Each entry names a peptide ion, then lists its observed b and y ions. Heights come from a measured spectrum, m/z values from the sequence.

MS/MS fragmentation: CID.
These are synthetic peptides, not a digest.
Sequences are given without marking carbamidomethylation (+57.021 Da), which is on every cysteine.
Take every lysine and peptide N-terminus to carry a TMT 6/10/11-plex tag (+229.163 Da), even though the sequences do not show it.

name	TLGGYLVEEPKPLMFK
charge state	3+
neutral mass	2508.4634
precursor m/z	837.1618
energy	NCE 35
m/z (Th);Abund;Ion
331.218;60;b1
376.276;90;y1
444.302;70;b2
501.323;60;b3
523.344;150;y2
558.345;80;b4
611.393;40;y6(2+)
654.385;130;y3
659.920;999;y7(2+)
721.408;410;b5
724.441;310;y8(2+)
767.469;50;y4
788.962;190;y9(2+)
823.482;509;b11(2+)
864.521;809;y5
872.008;10;b12(2+)
895.039;120;y11(2+)
928.550;130;b13(2+)
933.561;220;b7
976.570;30;y12(2+)
994.071;130;b14(2+)
1005.081;100;y13(2+)
1033.592;270;y14(2+)
1062.603;350;b8
1067.605;80;b15(2+)
1090.134;110;y15(2+)
1191.646;539;b9
1221.779;20;y6
1318.832;140;y7
1447.875;20;y8
1576.917;30;y9
1645.957;10;b11
//

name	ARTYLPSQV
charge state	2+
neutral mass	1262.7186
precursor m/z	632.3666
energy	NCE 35
m/z (Th);Abund;Ion
246.145;60;y2
301.207;20;b1
333.177;40;y3
361.213;60;b4(2+)
417.755;200;b5(2+)
430.230;400;y4
457.308;50;b2
466.282;320;b6(2+)
509.798;310;b7(2+)
543.314;90;y5
558.356;90;b3
573.827;669;b8(2+)
706.377;10;y6
721.419;150;b4
807.425;110;y7
834.503;999;b5
963.526;30;y8
1018.588;200;b7
1146.647;30;b8
//

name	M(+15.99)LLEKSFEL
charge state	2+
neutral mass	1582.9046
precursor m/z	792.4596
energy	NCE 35
m/z (Th);Abund;Ion
377.206;176;b1
426.755;118;y5(2+)
490.290;118;b2
545.341;176;b5(2+)
588.857;176;b6(2+)
603.374;294;b3
662.391;411;b7(2+)
726.912;999;b8(2+)
732.416;235;b4
852.503;588;y5
981.545;411;y6
1094.630;353;y7
1207.714;411;y8
//

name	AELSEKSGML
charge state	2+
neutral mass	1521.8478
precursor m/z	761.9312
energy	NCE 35
m/z (Th);Abund;Ion
301.207;90;b1
430.250;230;b2
543.334;140;b3
558.837;290;b6(2+)
602.353;200;b7(2+)
611.831;30;y9(2+)
630.366;999;b4
630.864;360;b8(2+)
696.384;759;b9(2+)
764.454;20;y5
893.496;60;y6
980.528;230;y7
1093.612;210;y8
1222.655;130;y9
//

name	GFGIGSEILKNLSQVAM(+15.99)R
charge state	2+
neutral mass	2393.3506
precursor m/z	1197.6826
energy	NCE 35
m/z (Th);Abund;Ion
434.260;77;b2
491.282;461;b3
492.260;77;y4
604.366;615;b4
620.318;154;y5
661.387;230;b5
707.350;230;y6
748.419;230;b6
787.969;307;b11(2+)
820.435;230;y7
867.493;461;y13(2+)
877.462;845;b7
896.003;845;y14(2+)
934.477;615;y8
952.545;692;y15(2+)
981.056;461;y16(2+)
990.546;768;b8
1001.591;845;b15(2+)
1037.109;538;b16(2+)
1054.590;384;y17(2+)
1103.630;999;b9
1110.627;922;b17(2+)
1291.735;461;y9
1404.819;307;y10
1460.888;922;b10
1517.903;384;y11
1574.931;538;b11
1646.946;77;y12
1688.015;922;b12
1733.978;154;y13
1775.047;615;b13
1791.000;768;y14
1903.105;538;b14
1904.084;307;y15
1961.105;230;y16
//

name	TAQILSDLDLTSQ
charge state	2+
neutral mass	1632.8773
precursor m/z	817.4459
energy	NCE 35
m/z (Th);Abund;Ion
234.108;81;y2
331.218;54;b1
335.156;243;y3
402.255;54;b2
448.240;162;y4
530.314;189;b3
563.267;189;y5
643.398;378;b4
676.351;135;y6
756.482;999;b5
791.378;540;y7
843.514;405;b6
878.410;378;y8
958.541;351;b7
991.494;162;y9
1071.625;459;b8
1104.578;162;y10
1186.652;459;b9
1232.637;54;y11
1299.736;864;b10
1303.674;27;y12
1400.783;567;b11
1487.815;216;b12
//

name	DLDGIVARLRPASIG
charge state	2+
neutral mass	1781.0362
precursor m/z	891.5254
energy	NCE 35
m/z (Th);Abund;Ion
345.197;70;b1
444.245;40;y5
458.281;30;b2
520.322;10;y10(2+)
573.308;420;b3
576.864;10;y11(2+)
600.346;20;y6
605.375;669;y12(2+)
630.330;20;b4
662.888;30;y13(2+)
669.906;80;b10(2+)
713.430;60;y7
719.430;999;y14(2+)
743.414;40;b5
753.951;30;b12(2+)
797.467;80;b13(2+)
842.482;60;b6
854.009;200;b14(2+)
869.532;70;y8
913.519;10;b7
940.569;20;y9
1039.637;10;y10
1069.620;20;b8
1209.743;410;y12
1338.806;10;b10
//

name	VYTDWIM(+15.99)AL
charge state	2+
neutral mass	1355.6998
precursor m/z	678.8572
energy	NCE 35
m/z (Th);Abund;Ion
350.174;437;y3
463.258;187;y4
492.302;62;b2
593.350;62;b3
649.338;62;y5
708.377;125;b4
894.456;375;b5
1007.540;999;b6
1154.575;375;b7
1225.612;62;b8
//

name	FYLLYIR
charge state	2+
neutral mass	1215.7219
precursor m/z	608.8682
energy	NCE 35
m/z (Th);Abund;Ion
175.119;110;y1
288.203;40;y2
339.221;140;y5(2+)
377.239;290;b1
451.266;100;y3
540.302;220;b2
564.350;150;y4
653.386;390;b3
677.434;190;y5
766.470;959;b4
840.498;490;y6
929.533;999;b5
1042.617;400;b6
//

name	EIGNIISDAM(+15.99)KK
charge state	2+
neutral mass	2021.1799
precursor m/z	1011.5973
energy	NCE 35
m/z (Th);Abund;Ion
376.276;111;y1
472.297;111;b2
643.361;222;b4
733.534;111;y2
756.445;333;b5
832.495;222;y11(2+)
869.529;222;b6
951.606;555;y4
956.561;111;b7
1071.588;999;b8
1153.665;222;y6
1266.749;111;y7
//